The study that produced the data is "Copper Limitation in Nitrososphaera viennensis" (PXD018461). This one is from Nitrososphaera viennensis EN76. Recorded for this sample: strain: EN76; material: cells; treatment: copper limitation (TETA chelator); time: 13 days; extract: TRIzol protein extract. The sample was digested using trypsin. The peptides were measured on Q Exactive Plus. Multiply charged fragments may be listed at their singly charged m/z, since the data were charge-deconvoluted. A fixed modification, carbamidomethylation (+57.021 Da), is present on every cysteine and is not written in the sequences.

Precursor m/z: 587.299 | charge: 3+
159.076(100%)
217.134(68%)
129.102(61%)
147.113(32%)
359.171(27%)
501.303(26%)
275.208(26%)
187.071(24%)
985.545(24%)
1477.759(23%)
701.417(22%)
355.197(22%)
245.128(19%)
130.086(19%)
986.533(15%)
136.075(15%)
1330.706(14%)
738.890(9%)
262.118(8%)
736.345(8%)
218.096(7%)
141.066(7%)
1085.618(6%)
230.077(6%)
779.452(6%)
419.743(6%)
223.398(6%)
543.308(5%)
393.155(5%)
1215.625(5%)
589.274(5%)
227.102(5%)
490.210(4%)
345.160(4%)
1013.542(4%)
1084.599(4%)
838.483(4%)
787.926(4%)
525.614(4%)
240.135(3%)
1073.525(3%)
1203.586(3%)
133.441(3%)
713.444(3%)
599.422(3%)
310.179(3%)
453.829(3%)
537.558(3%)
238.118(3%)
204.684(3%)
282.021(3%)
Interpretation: DAPFNMVFHLSPEKK (prob. 0.99)
Modifications: none
Elemental formula: C81H122N20O22S
Calculated monoisotopic mass: 1758.8763 Da
Bonds covered: 8 of 14
Protein match: Putative UDP-glucose-hexose-1-phosphate uridylyltransferase (galT, A0A060HP03)
Residues: 277-291
Assigned peaks:
159.076(100%) <a2>
217.134(68%) <internal-PF-CO>
129.102(61%) <y1-H2O>
147.113(32%) <y1>
359.171(27%) <internal-PFN>
501.303(26%) <y4>
275.208(26%) <y2>
187.071(24%) <b2>
985.545(24%) <y8>
1477.759(23%) <unknown>
701.417(22%) <y6>
355.197(22%) <internal-PEK>
245.128(19%) <internal-PF>
130.086(19%) <y1-NH3>
986.533(15%) <unknown>
136.075(15%) <unknown>
1330.706(14%) <unknown>
738.890(9%) <y12^2>
262.118(8%) <internal-FN>
736.345(8%) <internal-PFNMVF>
218.096(7%) <unknown>
141.066(7%) <unknown>
1085.618(6%) <unknown>
230.077(6%) <unknown>
779.452(6%) <unknown>
419.743(6%) <y7^2>
223.398(6%) <unknown>
543.308(5%) <unknown>
393.155(5%) <unknown>
1215.625(5%) <unknown>
589.274(5%) <unknown>
227.102(5%) <internal-PE>
490.210(4%) <internal-PFNM>
345.160(4%) <internal-NMV>
1013.542(4%) <unknown>
1084.599(4%) <unknown>
838.483(4%) <y7>
787.926(4%) <unknown>
525.614(4%) <unknown>
240.135(3%) <unknown>
1073.525(3%) <unknown>
1203.586(3%) <unknown>
133.441(3%) <unknown>
713.444(3%) <unknown>
599.422(3%) <unknown>
310.179(3%) <unknown>
453.829(3%) <unknown>
537.558(3%) <unknown>
238.118(3%) <unknown>
204.684(3%) <unknown>
282.021(3%) <unknown>